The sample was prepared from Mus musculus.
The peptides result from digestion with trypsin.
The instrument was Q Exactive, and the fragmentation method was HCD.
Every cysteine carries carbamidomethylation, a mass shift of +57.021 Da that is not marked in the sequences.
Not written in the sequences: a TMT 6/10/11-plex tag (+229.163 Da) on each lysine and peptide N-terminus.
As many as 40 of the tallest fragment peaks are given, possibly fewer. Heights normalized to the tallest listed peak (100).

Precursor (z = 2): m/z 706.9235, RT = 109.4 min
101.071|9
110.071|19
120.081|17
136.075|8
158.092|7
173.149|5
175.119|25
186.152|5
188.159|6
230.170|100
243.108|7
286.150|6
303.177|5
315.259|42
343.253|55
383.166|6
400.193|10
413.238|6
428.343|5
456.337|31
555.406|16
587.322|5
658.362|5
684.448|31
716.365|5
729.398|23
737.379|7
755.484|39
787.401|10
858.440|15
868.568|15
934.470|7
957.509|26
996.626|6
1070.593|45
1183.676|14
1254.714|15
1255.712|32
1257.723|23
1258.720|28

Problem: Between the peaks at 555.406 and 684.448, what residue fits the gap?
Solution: The gap equals 129.042 and corresponds to glutamate (E), which has a residue mass of 129.043.

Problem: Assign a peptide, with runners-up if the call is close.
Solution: IIVEALQNQR
Estimated probability: 99%
Competing matches: none in contention

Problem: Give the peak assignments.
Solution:
m/z 175.12: y1+
m/z 303.18: y2+
m/z 658.36: y5+
m/z 729.40: y6+
m/z 858.44: y7+
m/z 957.51: y8+
m/z 1070.59: y9+
m/z 343.25: b1+
m/z 456.34: b2+
m/z 555.41: b3+
m/z 684.45: b4+
m/z 755.48: b5+
m/z 868.57: b6+
m/z 996.63: b7+
m/z 158.09: y1-NH3+
m/z 286.15: y2-NH3+
m/z 400.19: y3-NH3+
m/z 315.26: a1+
m/z 428.34: a2+
m/z 243.11: internal QN
m/z 413.24: internal IVEA
m/z 101.07: Imm-Q
m/z 230.17: tag ion

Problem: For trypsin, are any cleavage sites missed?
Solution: No, none.

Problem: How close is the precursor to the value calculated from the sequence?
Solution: From the calculated m/z, 706.9248, an error of -1.8 ppm follows.

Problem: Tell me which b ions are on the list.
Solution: b1, b2, b3, b4, b5, b6 and b7.

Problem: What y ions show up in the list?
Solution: y1, y2, y5, y6, y7, y8 and y9.